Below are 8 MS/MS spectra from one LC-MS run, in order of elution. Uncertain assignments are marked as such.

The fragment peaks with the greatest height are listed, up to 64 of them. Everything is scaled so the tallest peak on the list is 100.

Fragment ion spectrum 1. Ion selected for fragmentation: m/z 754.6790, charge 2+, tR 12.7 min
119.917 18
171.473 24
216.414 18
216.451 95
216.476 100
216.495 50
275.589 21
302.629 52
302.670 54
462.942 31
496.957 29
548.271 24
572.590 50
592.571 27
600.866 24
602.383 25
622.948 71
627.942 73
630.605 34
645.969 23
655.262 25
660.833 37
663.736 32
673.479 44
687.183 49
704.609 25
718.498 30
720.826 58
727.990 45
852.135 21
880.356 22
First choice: unassigned

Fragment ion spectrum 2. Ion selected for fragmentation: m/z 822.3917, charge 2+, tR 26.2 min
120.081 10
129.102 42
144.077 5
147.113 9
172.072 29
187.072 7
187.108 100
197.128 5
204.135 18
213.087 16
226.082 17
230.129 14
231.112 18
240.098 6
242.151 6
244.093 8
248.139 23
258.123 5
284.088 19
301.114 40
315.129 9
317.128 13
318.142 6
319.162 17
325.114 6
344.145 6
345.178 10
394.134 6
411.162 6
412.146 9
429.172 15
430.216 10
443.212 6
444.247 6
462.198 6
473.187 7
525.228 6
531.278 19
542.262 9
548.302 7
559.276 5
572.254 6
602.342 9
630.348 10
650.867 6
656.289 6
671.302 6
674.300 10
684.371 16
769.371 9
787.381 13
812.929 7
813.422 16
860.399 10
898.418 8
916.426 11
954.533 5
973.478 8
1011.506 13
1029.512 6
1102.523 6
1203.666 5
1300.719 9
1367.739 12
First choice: none found

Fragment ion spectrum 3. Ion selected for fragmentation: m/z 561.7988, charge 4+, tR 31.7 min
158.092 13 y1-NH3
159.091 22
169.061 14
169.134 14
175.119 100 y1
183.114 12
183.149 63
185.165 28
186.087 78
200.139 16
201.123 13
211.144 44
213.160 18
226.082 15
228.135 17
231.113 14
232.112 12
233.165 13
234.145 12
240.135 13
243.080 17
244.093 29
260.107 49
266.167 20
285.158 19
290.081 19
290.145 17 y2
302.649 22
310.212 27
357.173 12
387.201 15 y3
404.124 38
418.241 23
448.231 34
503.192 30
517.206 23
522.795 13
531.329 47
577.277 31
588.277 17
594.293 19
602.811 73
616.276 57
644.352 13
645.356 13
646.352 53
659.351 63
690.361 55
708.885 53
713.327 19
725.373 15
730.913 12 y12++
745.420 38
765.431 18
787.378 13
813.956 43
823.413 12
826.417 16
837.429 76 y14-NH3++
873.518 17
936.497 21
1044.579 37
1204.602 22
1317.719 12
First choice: TKINPDDPFHIVPNIRPDR - outside chance, 25% or other - favoured, 75%

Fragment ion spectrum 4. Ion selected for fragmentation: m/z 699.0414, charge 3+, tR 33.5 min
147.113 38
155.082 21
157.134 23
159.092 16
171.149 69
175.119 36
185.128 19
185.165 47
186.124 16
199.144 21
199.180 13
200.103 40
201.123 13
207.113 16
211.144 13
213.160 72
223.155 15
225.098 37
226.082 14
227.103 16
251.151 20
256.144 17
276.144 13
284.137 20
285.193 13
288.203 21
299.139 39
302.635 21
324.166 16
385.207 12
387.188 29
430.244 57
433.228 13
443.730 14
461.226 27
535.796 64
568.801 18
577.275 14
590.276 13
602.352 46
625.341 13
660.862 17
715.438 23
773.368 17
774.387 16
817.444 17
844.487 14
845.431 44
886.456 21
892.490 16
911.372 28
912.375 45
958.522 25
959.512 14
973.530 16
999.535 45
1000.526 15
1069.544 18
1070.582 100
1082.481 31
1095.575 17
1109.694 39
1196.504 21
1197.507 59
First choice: no peptide assigned

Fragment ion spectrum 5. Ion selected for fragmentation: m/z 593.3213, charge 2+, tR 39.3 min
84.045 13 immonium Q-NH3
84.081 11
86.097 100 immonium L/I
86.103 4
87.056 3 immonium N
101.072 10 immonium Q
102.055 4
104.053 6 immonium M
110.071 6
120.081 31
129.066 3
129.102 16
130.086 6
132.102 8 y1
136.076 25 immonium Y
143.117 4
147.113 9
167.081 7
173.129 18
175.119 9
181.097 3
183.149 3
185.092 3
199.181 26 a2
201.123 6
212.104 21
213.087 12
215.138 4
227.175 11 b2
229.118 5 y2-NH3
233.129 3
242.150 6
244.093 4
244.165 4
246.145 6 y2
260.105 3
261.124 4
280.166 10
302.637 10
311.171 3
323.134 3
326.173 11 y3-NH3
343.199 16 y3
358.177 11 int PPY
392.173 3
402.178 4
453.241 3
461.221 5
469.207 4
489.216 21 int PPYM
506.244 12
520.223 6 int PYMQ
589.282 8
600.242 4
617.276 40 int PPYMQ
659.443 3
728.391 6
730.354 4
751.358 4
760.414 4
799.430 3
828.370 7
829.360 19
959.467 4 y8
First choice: ILPPYMQPNL - uncertain, 55% or other - uncertain, 45%

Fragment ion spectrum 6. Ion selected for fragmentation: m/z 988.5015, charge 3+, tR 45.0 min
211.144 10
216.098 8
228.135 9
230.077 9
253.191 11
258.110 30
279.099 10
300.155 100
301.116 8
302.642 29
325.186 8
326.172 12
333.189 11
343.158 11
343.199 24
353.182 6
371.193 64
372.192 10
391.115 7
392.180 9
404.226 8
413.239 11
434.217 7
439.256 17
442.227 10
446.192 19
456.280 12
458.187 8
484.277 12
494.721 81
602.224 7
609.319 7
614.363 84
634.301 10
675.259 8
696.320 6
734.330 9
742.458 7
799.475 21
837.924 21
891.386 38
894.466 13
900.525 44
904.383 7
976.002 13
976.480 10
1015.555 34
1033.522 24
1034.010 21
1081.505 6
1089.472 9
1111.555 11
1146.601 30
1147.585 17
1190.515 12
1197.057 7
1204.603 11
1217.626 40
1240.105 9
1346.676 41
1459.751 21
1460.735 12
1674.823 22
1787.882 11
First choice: unassigned

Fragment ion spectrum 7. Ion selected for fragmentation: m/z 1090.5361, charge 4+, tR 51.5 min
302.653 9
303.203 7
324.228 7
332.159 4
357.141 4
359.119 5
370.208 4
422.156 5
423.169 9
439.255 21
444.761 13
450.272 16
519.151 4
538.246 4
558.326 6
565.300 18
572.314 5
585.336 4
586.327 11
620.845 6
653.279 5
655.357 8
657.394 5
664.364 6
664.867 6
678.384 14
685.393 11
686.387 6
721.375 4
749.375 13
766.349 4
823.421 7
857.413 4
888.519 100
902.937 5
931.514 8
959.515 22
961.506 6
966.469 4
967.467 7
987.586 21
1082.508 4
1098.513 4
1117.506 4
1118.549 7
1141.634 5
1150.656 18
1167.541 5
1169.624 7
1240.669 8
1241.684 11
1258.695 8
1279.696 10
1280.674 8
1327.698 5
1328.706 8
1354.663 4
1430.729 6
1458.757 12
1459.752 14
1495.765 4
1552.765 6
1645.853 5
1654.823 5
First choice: unknown

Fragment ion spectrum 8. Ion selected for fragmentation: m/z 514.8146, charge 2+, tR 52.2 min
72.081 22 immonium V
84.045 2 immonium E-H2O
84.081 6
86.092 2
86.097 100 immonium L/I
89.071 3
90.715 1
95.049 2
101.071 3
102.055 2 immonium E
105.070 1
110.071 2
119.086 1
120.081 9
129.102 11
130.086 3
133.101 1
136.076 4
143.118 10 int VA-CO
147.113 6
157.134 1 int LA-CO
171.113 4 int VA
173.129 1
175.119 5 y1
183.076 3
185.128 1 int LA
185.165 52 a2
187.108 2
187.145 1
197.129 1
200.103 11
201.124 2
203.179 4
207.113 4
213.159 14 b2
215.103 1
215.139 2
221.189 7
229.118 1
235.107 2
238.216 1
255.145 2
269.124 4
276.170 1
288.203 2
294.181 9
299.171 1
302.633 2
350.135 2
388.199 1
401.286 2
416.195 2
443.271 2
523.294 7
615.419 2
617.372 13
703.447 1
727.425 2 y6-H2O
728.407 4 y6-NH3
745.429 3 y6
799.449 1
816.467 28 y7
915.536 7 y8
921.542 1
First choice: LVAELATRR - uncertain, 45% or other - uncertain, 55%

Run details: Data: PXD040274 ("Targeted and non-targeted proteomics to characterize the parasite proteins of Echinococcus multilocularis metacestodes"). Sample organism: Echinococcus multilocularis. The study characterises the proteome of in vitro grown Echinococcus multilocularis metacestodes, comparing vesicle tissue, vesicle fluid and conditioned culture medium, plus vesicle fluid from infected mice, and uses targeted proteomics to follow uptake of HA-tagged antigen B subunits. Experimental condition: material: metacestode vesicle tissue; method: nanoLC C18, Q Exactive, data-dependent label-free. Protease: trypsin. The fragmentation method was HCD.